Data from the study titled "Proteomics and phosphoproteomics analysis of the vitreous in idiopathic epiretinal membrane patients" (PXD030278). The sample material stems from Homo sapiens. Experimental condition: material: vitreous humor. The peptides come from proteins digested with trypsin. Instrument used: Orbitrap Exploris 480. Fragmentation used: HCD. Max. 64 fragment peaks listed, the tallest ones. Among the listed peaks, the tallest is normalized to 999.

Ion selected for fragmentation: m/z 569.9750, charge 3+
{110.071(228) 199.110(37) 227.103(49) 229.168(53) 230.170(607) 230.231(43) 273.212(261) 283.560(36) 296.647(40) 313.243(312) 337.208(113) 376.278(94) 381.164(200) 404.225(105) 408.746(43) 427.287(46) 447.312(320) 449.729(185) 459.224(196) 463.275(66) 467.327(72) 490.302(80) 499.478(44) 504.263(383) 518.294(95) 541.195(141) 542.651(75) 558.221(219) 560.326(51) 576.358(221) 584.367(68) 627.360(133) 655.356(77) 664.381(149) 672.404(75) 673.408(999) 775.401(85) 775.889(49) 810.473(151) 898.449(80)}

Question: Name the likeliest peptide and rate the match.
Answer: [TMT6plex]-C[Trioxidation]C[Carbamidomethyl]K[TMT6plex]HPEAK[TMT6plex]
Est. probability: 0.90
Could also be: nothing close

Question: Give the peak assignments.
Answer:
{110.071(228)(imm(H)) 199.110(37)(int(PE-CO)) 227.103(49)(int(PE)) 229.168(53)(unassigned) 230.170(607)(cleaved tag) 230.231(43)(unassigned) 273.212(261)(unassigned) 283.560(36)(unassigned) 296.647(40)(unassigned) 313.243(312)(unassigned) 337.208(113)(y4²⁺) 376.278(94)(y1) 381.164(200)(b1) 404.225(105)(unassigned) 408.746(43)(unassigned) 427.287(46)(unassigned) 447.312(320)(y2) 449.729(185)(b3²⁺) 459.224(196)(unassigned) 463.275(66)(unassigned) 467.327(72)(unassigned) 490.302(80)(int(C[Carbamidomethyl]K[TMT6plex]-CO)) 499.478(44)(unassigned) 504.263(383)(unassigned) 518.294(95)(int(C[Carbamidomethyl]K[TMT6plex])) 541.195(141)(b2) 542.651(75)(unassigned) 558.221(219)(unassigned) 560.326(51)(unassigned) 576.358(221)(y3) 584.367(68)(y6²⁺) 627.360(133)(unassigned) 655.356(77)(int(C[Carbamidomethyl]K[TMT6plex]H)) 664.381(149)(y7²⁺) 672.404(75)(unassigned) 673.408(999)(y4) 775.401(85)(unassigned) 775.889(49)(unassigned) 810.473(151)(y5) 898.449(80)(b3)}

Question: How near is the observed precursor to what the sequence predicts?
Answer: theoretical_mz=569.9757; error=-1.2 ppm.

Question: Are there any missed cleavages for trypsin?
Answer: 1, located after K3.